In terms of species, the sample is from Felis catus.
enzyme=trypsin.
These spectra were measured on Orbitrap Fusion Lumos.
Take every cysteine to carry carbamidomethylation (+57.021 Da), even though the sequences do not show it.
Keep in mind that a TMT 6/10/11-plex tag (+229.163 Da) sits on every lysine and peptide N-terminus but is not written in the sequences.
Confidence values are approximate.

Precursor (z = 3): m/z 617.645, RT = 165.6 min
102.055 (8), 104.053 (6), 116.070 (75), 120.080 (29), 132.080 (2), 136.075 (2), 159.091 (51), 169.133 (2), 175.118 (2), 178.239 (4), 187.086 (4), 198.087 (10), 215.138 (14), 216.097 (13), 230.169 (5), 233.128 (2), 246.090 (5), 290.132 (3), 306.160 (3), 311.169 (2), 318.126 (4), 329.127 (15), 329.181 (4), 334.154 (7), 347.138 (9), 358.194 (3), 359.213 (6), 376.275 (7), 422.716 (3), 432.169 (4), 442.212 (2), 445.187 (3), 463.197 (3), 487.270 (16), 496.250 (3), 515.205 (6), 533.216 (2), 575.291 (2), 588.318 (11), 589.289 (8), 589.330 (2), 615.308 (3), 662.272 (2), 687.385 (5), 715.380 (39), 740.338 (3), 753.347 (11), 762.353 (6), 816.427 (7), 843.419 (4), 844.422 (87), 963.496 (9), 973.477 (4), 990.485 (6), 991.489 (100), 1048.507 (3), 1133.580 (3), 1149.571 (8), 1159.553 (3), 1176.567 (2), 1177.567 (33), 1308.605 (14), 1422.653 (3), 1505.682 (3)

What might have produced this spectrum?
EQEVEFWMNTIVP, confident

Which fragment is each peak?
991.49 [b6], 844.42 [b5], 116.07 [y1], 159.09 [imm(W)], 715.38 [b4], 1177.57 [b7], 120.08 [imm(F)], 487.27 [b2], 329.13 [MNT-H2O internal], 215.14 [y2], 1308.61 [b8], 216.10 [NT internal], 588.32 [a3], 198.09 [NT-H2O internal], 347.14 [MNT internal], 963.50 [a6], 1149.57 [a7], 102.06 [imm(E)], 334.15 [FW internal], 816.43 [a5], 359.21 [b1], 104.05 [imm(M)], 230.17 [cleaved tag], 246.09 [MN internal], 687.39 [a4], 973.48 [b6-H2O], 329.18 [NTI internal], 432.17 [WMN internal], 318.13 [WM internal], 1505.68 [b10-H2O], 445.19 [EFW-H2O internal], 1422.65 [b9], 306.16 [FW-CO internal], 290.13 [WM-CO internal], 1159.55 [b7-H2O], 463.20 [EFW internal], 533.22 [WMNT internal], 311.17 [NTI-H2O internal]

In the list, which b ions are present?
b1, b2, b4, b5, b6, b7, b8 and b9.